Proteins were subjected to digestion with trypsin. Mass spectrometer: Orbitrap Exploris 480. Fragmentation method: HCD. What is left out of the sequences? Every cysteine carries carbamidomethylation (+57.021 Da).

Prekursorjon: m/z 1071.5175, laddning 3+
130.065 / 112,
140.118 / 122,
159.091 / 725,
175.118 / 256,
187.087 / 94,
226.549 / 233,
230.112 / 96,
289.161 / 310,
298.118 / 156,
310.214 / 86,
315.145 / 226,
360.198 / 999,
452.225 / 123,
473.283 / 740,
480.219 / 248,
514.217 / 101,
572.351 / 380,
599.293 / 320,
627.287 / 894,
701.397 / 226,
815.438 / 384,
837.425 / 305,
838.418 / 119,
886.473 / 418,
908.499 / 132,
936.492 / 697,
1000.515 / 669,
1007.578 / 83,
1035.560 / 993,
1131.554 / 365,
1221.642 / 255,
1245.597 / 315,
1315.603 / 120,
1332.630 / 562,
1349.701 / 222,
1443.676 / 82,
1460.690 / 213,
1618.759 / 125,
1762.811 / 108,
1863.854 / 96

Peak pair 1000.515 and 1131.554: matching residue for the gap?
A gap of 131.039 fits methionine (M), residue mass 131.040.

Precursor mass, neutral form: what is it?
It comes to 3211.531 Da, via (m/z − 1.00728) × 3.

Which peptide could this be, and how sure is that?
LNDHFPLVVWQTGSGTQSNMNANEVIANR
Reliability: 90%

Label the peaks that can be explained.
159.091 (immonium W), 175.118 (y1), 230.112 (internal QT), 289.161 (y2), 310.214 (internal PLV), 315.145 (internal WQ), 360.198 (y3), 452.225 (a4), 473.283 (y4), 480.219 (b4), 572.351 (y5), 599.293 (a5), 627.287 (b5), 701.397 (y6), 815.438 (y7), 837.425 (b7), 886.473 (y8), 908.499 (a8), 936.492 (b8), 1000.515 (y9), 1035.560 (b9), 1131.554 (y10), 1221.642 (b10), 1245.597 (y11), 1315.603 (y12-17), 1332.630 (y12), 1349.701 (b11), 1460.690 (y13), 1618.759 (y15), 1762.811 (y17), 1863.854 (y18)

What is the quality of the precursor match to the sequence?
Since the calculated m/z is 1071.5229, the error works out to -5.0 ppm.

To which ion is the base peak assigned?
m/z 360.198 corresponds to y3, i.e. the last 3 residues (ANR), charge 1+.

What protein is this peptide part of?
Fumarate hydratase 1, mitochondrial (FUM1, P93033), residues 114 to 142 (shared; other genes: 6).